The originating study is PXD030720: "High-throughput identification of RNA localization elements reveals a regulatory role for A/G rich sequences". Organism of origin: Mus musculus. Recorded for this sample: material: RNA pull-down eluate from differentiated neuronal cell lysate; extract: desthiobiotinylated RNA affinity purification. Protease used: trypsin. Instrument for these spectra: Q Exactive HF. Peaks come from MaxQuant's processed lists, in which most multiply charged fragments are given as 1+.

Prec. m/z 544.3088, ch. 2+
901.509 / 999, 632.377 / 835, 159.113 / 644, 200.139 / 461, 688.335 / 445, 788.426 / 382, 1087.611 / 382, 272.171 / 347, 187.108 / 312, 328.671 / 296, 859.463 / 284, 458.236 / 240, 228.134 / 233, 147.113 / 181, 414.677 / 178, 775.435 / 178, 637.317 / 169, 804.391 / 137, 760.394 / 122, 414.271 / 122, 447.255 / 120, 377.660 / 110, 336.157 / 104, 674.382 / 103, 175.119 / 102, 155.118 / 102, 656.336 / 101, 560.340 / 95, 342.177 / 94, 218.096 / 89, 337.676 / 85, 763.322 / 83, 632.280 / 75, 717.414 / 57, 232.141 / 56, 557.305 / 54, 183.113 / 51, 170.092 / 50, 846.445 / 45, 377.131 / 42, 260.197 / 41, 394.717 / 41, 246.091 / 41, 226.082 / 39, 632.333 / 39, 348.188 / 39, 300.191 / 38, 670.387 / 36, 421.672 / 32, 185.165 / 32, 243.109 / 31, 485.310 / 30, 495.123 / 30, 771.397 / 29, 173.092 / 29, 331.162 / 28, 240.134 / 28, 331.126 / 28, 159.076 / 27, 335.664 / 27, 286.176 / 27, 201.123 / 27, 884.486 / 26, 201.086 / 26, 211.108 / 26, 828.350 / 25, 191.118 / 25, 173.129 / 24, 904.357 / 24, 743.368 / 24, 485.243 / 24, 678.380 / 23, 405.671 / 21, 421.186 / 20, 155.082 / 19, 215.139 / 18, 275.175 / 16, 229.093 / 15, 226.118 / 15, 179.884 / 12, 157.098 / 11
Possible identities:
1. SVLNNLKGDK, high, 99%
Modifications: none; Elemental formula: C46H82N14O16; Theoretical neutral mass: 1086.6033 Da; Intensity explained: 36%; Bond coverage: 6 of 9; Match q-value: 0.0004; Protein match: General transcription factor IIE subunit 1 (Gtf2e1, Q9D0D5); Species: Mus musculus; Precursor neutral mass: 1086.603 Da; Residues the ladder does not order: S1-V2, K7-D9
Peak identities: 147.113 [y1], 159.113 [a2], 187.108 [b2], 300.191 [b3], 342.177 [int(LNN)], 394.717 [y7²⁺], 447.255 [y4], 560.340 [y5], 674.382 [y6], 771.397 [y7-NH3], 788.426 [y7], 884.486 [y8-NH3], 901.509 [y8], 1087.611 [prec]